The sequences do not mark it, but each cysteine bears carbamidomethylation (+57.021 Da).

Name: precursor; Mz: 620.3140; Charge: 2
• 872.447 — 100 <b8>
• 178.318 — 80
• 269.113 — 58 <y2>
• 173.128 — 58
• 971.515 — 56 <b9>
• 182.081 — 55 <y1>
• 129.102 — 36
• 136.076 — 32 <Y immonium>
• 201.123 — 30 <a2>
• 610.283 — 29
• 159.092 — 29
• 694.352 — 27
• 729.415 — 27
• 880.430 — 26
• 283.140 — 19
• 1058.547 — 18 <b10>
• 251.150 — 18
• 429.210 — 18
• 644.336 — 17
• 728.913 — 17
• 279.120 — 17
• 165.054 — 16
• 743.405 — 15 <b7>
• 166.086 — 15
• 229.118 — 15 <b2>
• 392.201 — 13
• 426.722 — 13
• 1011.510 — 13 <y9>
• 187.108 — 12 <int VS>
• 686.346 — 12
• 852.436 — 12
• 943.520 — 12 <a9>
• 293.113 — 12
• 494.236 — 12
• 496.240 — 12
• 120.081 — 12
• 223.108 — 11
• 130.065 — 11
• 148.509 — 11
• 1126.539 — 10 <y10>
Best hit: LN(+0.98)ASRSLEVSY, probability 99%
PTMs: deamidation on N2 | Elemental formula: C53H86N14O20 | Precursor error: -0.7 ppm | Matched intensity: 42% | Backbone bonds with an ion: 6 of 10 | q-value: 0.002 | Neutral mass: 1238.613 Da | Stretches of unproven order: A3-L7

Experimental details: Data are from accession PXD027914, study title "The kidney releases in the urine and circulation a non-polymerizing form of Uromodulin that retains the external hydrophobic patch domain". The specimen is from Homo sapiens. Experimental condition: method: Orbitrap Fusion Lumos, chymotrypsin digest, EThcD. Digestion of the proteins employed chymotrypsin. How were the ions fragmented? By HCD.